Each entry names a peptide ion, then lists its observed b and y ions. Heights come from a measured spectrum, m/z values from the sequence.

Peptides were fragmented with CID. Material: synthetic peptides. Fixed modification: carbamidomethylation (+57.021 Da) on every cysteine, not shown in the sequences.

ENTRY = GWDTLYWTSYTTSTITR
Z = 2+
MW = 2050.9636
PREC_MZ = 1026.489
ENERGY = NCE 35
	359.135 Th, 22 (b3)
	389.251 Th, 65 (y3)
	460.183 Th, 57 (b4)
	490.298 Th, 161 (y4)
	515.264 Th, 5 (y9²⁺)
	573.267 Th, 156 (b5)
	577.330 Th, 254 (y5)
	678.378 Th, 308 (y6)
	736.330 Th, 276 (b6)
	740.359 Th, 16 (y12²⁺)
	779.426 Th, 532 (y7)
	847.425 Th, 44 (y14²⁺)
	922.409 Th, 375 (b7)
	942.489 Th, 382 (y8)
	997.978 Th, 161 (y16²⁺)
	1029.521 Th, 10 (y9)
	1110.489 Th, 117 (b9)
	1130.569 Th, 924 (y10)
	1273.552 Th, 126 (b10)
	1316.648 Th, 1000 (y11)
	1374.600 Th, 105 (b11)
	1475.648 Th, 70 (b12)
	1479.711 Th, 719 (y12)
	1562.680 Th, 44 (b13)
	1592.796 Th, 43 (y13)
	1663.728 Th, 23 (b14)
	1693.843 Th, 7 (y14)
	1776.812 Th, 30 (b15)
	1808.870 Th, 102 (y15)
	1877.859 Th, 22 (b16)

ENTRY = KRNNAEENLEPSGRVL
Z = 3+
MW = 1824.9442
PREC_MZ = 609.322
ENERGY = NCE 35
	200.127 Th, 6 (b3²⁺)
	231.170 Th, 17 (y2)
	257.148 Th, 5 (b4²⁺)
	266.166 Th, 7 (y5²⁺)
	285.203 Th, 8 (b2)
	314.692 Th, 126 (y6²⁺)
	357.188 Th, 30 (b6²⁺)
	379.214 Th, 7 (y7²⁺)
	387.271 Th, 8 (y3)
	399.246 Th, 14 (b3)
	421.709 Th, 21 (b7²⁺)
	435.756 Th, 4 (y8²⁺)
	444.293 Th, 35 (y4)
	478.731 Th, 74 (b8²⁺)
	513.289 Th, 20 (b4)
	531.325 Th, 79 (y5)
	535.273 Th, 252 (b9²⁺)
	557.299 Th, 17 (y10²⁺)
	584.326 Th, 36 (b5)
	599.794 Th, 1000 (b10²⁺)
	621.820 Th, 2 (y11²⁺)
	628.378 Th, 855 (y6)
	648.321 Th, 34 (b11²⁺)
	657.338 Th, 9 (y12²⁺)
	713.369 Th, 35 (b6)
	714.360 Th, 15 (y13²⁺)
	720.347 Th, 11 (b13²⁺)
	757.420 Th, 170 (y7)
	771.381 Th, 6 (y14²⁺)
	798.398 Th, 92 (b14²⁺)
	842.411 Th, 35 (b7)
	847.932 Th, 67 (b15²⁺)
	849.432 Th, 102 (y15²⁺)
	870.504 Th, 24 (y8)
	956.454 Th, 21 (b8)
	984.547 Th, 19 (y9)
	1069.538 Th, 25 (b9)
	1113.590 Th, 4 (y10)
	1198.581 Th, 48 (b10)
	1242.632 Th, 2 (y11)
	1295.634 Th, 1 (b11)
	1313.670 Th, 1 (y12)

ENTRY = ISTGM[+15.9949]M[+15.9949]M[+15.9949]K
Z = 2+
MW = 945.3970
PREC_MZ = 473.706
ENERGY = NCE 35
	147.113 Th, 21 (y1)
	201.123 Th, 237 (b2)
	294.148 Th, 36 (y2)
	294.613 Th, 36 (y4²⁺)
	302.171 Th, 44 (b3)
	323.124 Th, 18 (y5²⁺)
	359.193 Th, 31 (b4)
	373.648 Th, 1000 (y6²⁺)
	417.164 Th, 348 (y7²⁺)
	441.184 Th, 112 (y3)
	506.228 Th, 15 (b5)
	588.219 Th, 62 (y4)
	645.240 Th, 310 (y5)
	653.263 Th, 28 (b6)
	746.288 Th, 759 (y6)
	800.299 Th, 52 (b7)
	833.320 Th, 274 (y7)

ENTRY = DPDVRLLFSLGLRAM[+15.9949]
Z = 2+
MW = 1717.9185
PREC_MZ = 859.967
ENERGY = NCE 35
	328.114 Th, 1 (b3)
	382.210 Th, 1 (y7²⁺)
	393.191 Th, 1 (y3)
	405.229 Th, 1 (b7²⁺)
	427.182 Th, 2 (b4)
	506.276 Th, 1 (y4)
	512.286 Th, 1 (y9²⁺)
	522.280 Th, 1 (b9²⁺)
	563.297 Th, 2 (y5)
	578.822 Th, 4 (b10²⁺)
	583.283 Th, 3 (b5)
	607.332 Th, 1 (b11²⁺)
	646.879 Th, 8 (y11²⁺)
	676.381 Th, 3 (y6)
	696.367 Th, 460 (b6)
	696.413 Th, 460 (y12²⁺)
	753.927 Th, 51 (y13²⁺)
	763.413 Th, 9 (y7)
	777.444 Th, 24 (b14²⁺)
	802.453 Th, 1000 (y14²⁺)
	809.452 Th, 6 (b7)
	910.482 Th, 5 (y8)
	956.520 Th, 3 (b8)
	1023.566 Th, 3 (y9)
	1043.552 Th, 1 (b9)
	1136.650 Th, 8 (y10)
	1156.636 Th, 2 (b10)
	1213.658 Th, 2 (b11)
	1292.751 Th, 1 (y11)
	1326.742 Th, 2 (b12)
	1391.819 Th, 1 (y12)
	1482.843 Th, 1 (b13)
	1506.846 Th, 1 (y13)
	1553.880 Th, 6 (b14)

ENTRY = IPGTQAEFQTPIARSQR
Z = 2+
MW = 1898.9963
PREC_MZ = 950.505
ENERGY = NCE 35
	268.166 Th, 3 (b3)
	303.178 Th, 11 (y2)
	369.213 Th, 8 (b4)
	390.210 Th, 59 (y3)
	464.770 Th, 6 (y8²⁺)
	497.272 Th, 19 (b5)
	546.311 Th, 6 (y4)
	568.309 Th, 35 (b6)
	602.333 Th, 117 (y10²⁺)
	617.348 Th, 31 (y5)
	697.352 Th, 69 (b7)
	702.373 Th, 50 (y12²⁺)
	730.432 Th, 16 (y6)
	755.904 Th, 21 (b14²⁺)
	766.402 Th, 40 (y13²⁺)
	799.420 Th, 40 (b15²⁺)
	816.926 Th, 121 (y14²⁺)
	827.485 Th, 137 (y7)
	844.420 Th, 49 (b8)
	845.437 Th, 997 (y15²⁺)
	863.450 Th, 89 (b16²⁺)
	893.963 Th, 165 (y16²⁺)
	928.532 Th, 1000 (y8)
	972.479 Th, 30 (b9)
	1056.591 Th, 44 (y9)
	1073.526 Th, 33 (b10)
	1170.579 Th, 23 (b11)
	1203.659 Th, 161 (y10)
	1283.663 Th, 22 (b12)
	1332.702 Th, 15 (y11)
	1354.700 Th, 19 (b13)
	1403.739 Th, 16 (y12)
	1510.801 Th, 39 (b14)
	1597.833 Th, 14 (b15)
	1632.845 Th, 2 (y14)
	1689.867 Th, 2 (y15)
	1725.892 Th, 103 (b16)